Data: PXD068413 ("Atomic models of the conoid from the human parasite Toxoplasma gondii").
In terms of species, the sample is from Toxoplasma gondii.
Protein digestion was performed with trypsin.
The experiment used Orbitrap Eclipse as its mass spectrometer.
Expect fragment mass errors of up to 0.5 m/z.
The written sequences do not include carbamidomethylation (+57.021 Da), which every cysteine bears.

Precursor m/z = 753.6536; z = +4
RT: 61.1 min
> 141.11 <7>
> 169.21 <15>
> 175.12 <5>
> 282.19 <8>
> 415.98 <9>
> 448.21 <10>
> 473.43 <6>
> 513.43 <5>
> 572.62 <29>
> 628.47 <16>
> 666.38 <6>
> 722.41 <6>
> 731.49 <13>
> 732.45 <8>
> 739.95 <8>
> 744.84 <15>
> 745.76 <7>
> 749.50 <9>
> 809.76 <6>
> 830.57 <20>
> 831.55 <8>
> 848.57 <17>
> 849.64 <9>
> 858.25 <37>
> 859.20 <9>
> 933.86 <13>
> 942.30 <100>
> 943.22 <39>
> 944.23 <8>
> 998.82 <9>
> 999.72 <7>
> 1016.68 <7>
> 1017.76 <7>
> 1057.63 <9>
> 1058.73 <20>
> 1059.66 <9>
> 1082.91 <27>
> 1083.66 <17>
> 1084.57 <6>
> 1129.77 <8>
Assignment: HPAIATASVPALPAPETLNDEKRLDSAAR (prob. 0.90)
Elemental formula: C130H215N39O43
Calculated monoisotopic mass: 3010.5836 Da
Precursor mass error: +0.6 ppm
Intensity explained: 63%
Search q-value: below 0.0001
Species: Toxoplasma gondii
Neutral mass: 3010.585 Da
Order taken from the database: H1-V9, P13-A14, T17-A28
Identified fragments:
| m/z | ion |
|---|---|
| 175.12 | y1 +R |
| 744.84 | y13++ |
| 809.76 | y14++ +E |
| 858.25 | y15++ +P |
| 572.62 | y15+++ |
| 942.30 | y17++ +PA |
| 628.47 | y17+++ |
| 998.82 | y18++ +L |
| 666.38 | y18+++ |
| 1082.91 | y20++ +PA |
| 722.41 | y20+++ |
| 848.57 | b9 |
| 473.43 | b10++ +P |
| 1016.68 | b11 +A |
| 1129.77 | b12 +L |
| 731.49 | b8-H2O |
| 830.57 | b9-H2O |
| 415.98 | b9-H2O++ |
| 732.45 | b8-H2O isotope |
| 831.55 | b9-H2O isotope |
| 849.64 | b9 isotope |